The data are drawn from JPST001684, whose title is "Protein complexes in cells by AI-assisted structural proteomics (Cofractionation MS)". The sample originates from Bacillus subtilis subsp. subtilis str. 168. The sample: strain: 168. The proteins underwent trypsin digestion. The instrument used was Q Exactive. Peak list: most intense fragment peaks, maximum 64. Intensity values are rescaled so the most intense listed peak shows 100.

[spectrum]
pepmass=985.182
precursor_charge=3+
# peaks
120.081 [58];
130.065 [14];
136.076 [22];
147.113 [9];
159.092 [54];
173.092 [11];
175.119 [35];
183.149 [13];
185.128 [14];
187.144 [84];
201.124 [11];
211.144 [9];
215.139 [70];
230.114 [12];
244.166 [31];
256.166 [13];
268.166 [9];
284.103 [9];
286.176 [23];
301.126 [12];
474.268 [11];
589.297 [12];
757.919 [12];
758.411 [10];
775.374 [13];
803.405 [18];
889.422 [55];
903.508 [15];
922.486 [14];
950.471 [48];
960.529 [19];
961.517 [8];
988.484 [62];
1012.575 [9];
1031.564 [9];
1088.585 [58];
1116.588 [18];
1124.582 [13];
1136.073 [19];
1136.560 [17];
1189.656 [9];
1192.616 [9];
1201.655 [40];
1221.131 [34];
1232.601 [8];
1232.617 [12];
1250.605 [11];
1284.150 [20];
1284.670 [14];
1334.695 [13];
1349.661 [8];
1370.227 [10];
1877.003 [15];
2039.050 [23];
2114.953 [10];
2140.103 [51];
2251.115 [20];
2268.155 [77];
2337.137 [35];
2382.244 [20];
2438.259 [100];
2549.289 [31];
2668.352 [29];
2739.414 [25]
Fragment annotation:
120.081  immonium F
136.076  immonium Y
173.092  internal AT
175.119  y_1
185.128  internal LA
187.144  a_2
201.124  internal LS
215.139  b_2
230.114  internal QT
268.166  b_3-H2O
286.176  b_3
757.919  y_13 2+
1116.588  y_10
1284.150  y_22 2+
1334.695  y_23 2+
1370.227  y_24 2+
2039.050  y_17
2140.103  y_18
2251.115  y_19-NH3
2268.155  y_19
2438.259  y_21
2549.289  y_22-H2O
2668.352  y_23
2739.414  y_24
First choice: TLATQ[Deamidated]GIQTYVFDELRPTPELSFAVR, moderate, 75% / TLATQGIQ[Deamidated]TYVFDELRPTPELSFAVR, very weak, 10%
Organism: Bacillus subtilis